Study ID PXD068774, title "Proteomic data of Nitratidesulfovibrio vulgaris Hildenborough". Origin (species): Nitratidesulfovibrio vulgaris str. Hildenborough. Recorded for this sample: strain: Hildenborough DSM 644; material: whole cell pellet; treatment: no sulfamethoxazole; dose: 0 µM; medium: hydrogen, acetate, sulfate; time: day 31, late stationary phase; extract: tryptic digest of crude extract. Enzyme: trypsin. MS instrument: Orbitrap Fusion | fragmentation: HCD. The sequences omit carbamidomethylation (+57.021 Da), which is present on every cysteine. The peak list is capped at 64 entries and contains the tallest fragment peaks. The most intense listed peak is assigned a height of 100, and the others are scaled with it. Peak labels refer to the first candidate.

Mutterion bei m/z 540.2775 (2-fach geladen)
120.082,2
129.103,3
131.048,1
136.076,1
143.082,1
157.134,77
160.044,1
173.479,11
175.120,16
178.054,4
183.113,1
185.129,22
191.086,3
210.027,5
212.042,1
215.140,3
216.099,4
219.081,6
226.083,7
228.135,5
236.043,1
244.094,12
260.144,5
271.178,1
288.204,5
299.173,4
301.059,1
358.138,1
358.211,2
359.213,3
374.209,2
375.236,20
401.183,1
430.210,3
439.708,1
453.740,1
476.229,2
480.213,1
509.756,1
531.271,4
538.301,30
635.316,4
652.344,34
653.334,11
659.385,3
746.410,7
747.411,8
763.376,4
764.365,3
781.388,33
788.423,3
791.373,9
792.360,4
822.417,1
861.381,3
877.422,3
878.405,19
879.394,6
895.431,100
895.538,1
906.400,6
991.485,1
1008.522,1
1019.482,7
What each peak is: {"175.120": "y1", "288.204": "y2", "375.236": "y3", "538.301": "y4", "652.344": "y5", "781.388": "y6", "895.431": "y7", "1008.522": "y8", "185.129": "b2", "299.173": "b3", "792.360": "b7", "358.211": "y3-NH3", "635.316": "y5-NH3", "763.376": "y6-H2O", "764.365": "y6-NH3", "877.422": "y7-H2O", "878.405": "y7-NH3", "439.708": "y7-NH3++", "991.485": "y8-NH3", "157.134": "a2", "271.178": "a3", "531.271": "parent-H2O++", "216.099": "internal NE-CO", "226.083": "internal NE-H2O", "228.135": "internal LN", "244.094": "internal NE", "358.138": "internal NEN", "136.076": "Y immonium"}
Top candidate: ALNENYSIR
Probability correct: 99%
Alternatives: none in contention
Mods: none; Formula: C46H74N14O16; Mass error: -0.3 ppm; Matched intensity: 76%; Cleavages seen: 8 of 8; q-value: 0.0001; From protein: Reductase, iron-sulfur binding subunit, putative (DVU_1287, Q72CJ6); Protein positions: 238-246; Measured neutral mass: 1078.540 Da; Stretches of unproven order: none